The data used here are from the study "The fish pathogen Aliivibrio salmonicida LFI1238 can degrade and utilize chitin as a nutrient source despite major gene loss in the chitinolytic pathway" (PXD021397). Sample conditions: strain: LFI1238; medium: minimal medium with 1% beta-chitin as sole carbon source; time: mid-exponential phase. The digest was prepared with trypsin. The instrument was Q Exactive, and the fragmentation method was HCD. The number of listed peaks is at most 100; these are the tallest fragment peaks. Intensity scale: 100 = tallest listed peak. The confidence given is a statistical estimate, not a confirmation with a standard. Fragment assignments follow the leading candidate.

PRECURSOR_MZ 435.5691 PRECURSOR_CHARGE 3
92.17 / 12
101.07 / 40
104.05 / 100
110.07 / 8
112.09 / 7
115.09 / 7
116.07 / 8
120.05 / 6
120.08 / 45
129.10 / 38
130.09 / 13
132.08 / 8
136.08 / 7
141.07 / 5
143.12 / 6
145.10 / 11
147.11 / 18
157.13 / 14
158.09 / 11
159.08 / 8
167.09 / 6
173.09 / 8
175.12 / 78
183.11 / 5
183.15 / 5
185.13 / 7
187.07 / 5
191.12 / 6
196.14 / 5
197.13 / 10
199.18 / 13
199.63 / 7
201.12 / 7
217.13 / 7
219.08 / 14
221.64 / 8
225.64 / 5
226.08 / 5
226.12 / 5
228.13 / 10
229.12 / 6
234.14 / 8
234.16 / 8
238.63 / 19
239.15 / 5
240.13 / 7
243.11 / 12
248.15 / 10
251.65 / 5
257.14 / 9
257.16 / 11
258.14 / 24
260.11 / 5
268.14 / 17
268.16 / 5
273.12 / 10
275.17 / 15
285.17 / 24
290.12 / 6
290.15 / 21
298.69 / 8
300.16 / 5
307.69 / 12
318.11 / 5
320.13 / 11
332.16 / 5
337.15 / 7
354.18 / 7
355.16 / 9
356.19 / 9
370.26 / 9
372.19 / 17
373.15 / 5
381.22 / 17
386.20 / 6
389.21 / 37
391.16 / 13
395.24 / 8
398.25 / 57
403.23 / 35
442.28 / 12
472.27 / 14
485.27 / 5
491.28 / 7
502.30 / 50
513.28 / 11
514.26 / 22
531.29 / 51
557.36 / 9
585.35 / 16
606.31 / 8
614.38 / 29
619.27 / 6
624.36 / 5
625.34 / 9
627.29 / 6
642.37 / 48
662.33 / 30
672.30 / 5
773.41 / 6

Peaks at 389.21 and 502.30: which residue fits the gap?
It works out to 113.09, which fits leucine or isoleucine (L/I) (residue mass 113.08).

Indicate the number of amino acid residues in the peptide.
12 residues.

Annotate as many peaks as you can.
- 147.11: y1+ +K
- 275.17: y2+ +Q
- 389.21: y3+ +N
- 502.30: y4+ +I
- 251.65: y4++
- 173.09: b2+ +TA
- 320.13: b3+ +M[+15.9949]
- 391.16: b4+ +A
- 619.27: b6+ +ID
- 129.10: y1-H2O+
- 130.09: y1-NH3+
- 257.16: y2-H2O+
- 258.14: y2-NH3+
- 372.19: y3-NH3+
- 485.27: y4-NH3+
- 373.15: b4-H2O+
- 672.30: b7-H2O+
- 145.10: a2+
- 290.12: int AM[+15.9949]A
- 300.16: int AID
- 332.16: int M[+15.9949]AI
- 356.19: int INQ
- 101.07: immonium Q
- 104.05: immonium M

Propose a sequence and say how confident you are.
#1 TAM[+15.9949]AIDAIINQK	high
Apparently also in the isolation window: QRLPFMQLDR, 3+, precursor 435.24. Ions: y1+ 175.12, b2+ 285.17, y2+ 290.15, b3+ 398.25, y3+ 403.23, y4+ 531.29, b5+ 642.37, y5+ 662.33, b6+ 773.41